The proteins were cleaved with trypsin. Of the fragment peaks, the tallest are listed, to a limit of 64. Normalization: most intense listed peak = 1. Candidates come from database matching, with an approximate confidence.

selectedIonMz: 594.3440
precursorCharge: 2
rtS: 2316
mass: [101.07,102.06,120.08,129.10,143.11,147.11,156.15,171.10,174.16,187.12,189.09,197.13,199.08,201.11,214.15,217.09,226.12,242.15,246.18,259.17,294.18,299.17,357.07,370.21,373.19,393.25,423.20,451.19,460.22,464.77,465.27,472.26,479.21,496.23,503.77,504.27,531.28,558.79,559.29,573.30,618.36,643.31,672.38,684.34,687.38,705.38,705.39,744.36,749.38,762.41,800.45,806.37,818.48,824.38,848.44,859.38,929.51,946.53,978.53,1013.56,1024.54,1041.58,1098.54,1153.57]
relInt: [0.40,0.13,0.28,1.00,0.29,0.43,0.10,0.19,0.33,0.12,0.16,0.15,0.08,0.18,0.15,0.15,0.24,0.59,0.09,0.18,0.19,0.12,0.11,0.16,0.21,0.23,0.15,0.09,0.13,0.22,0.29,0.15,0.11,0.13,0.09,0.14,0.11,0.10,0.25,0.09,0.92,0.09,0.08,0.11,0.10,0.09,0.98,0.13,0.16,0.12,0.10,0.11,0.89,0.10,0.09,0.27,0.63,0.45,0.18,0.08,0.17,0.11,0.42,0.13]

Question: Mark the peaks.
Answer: {"a2": 101.07, "immonium F": 120.08, "a3": 214.15, "int. PQ": 226.12, "b3": 242.15, "y2": 246.18, "int. GIQ": 299.17, "b4": 370.21, "int. PQF": 373.19, "y3": 393.25, "int. SPQF": 460.22, "y8-H2O++": 464.77, "int. PQFV": 472.26, "y5": 618.36, "y6-H2O": 687.38, "y6": 705.39, "y7": 818.48, "y8-NH3": 929.51, "y8": 946.53, "b10-NH3": 1024.54}

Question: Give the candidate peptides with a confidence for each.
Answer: {"AGIQLSPQFVK": "confident"}

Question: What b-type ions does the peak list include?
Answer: b3 and b4.

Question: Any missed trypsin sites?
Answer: None were missed.

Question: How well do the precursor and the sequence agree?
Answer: The error is +2.1 ppm, given a calculated m/z of 594.3428.